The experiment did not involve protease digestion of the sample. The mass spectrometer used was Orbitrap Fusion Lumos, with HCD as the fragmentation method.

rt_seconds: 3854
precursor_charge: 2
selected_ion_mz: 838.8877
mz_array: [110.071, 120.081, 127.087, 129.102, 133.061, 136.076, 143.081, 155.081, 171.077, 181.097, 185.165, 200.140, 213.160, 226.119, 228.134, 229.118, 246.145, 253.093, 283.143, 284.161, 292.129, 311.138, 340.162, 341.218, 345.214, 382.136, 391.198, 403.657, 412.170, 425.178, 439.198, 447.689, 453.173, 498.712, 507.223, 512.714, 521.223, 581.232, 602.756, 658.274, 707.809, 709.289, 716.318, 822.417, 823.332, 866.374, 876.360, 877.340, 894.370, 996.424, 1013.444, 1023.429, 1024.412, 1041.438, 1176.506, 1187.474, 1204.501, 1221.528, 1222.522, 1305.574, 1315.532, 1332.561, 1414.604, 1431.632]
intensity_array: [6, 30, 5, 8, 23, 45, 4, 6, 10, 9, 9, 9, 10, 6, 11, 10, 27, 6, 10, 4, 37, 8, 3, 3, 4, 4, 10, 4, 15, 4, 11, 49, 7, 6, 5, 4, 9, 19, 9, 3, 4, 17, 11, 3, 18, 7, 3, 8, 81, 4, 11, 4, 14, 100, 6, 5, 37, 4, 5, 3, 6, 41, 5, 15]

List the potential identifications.
HDEAQQNAFYQVLN (very high, 99%)

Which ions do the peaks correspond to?
110.071 → imm(H)
120.081 → imm(F)
133.061 → y1
136.076 → imm(Y)
185.165 → internal VL-CO
213.160 → internal VL
228.134 → y2-H2O
229.118 → y2-NH3
246.145 → y2
253.093 → b2
283.143 → internal FY-CO
292.129 → internal YQ
311.138 → internal FY
341.218 → internal QVL
345.214 → y3
382.136 → b3
391.198 → internal YQV
403.657 → b7-NH3^2+
412.170 → b7^2+
425.178 → a4
439.198 → internal FYQ
447.689 → b8^2+
453.173 → b4
512.714 → b9-NH3^2+
521.223 → b9^2+
581.232 → b5
602.756 → b10^2+
658.274 → b11-NH3^2+
707.809 → b12-NH3^2+
709.289 → b6
716.318 → b12^2+
823.332 → b7
866.374 → a8
876.360 → b8-H2O
877.340 → b8-NH3
894.370 → b8
1013.444 → a9
1023.429 → b9-H2O
1024.412 → b9-NH3
1041.438 → b9
1176.506 → a10
1187.474 → b10-NH3
1204.501 → b10
1315.532 → b11-NH3
1332.561 → b11
1414.604 → b12-NH3
1431.632 → b12

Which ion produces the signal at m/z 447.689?
m/z 447.689 = b8^2+; the first 8 residues (HDEAQQNA), charge 2+.

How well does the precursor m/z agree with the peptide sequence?
The calculated m/z is 838.8868, so the error is +1.1 ppm.

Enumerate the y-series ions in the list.
y1, y2 and y3.

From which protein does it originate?
Immunoglobulin G-binding protein A (spa, P38507, Staphylococcus aureus), residues 39 to 52.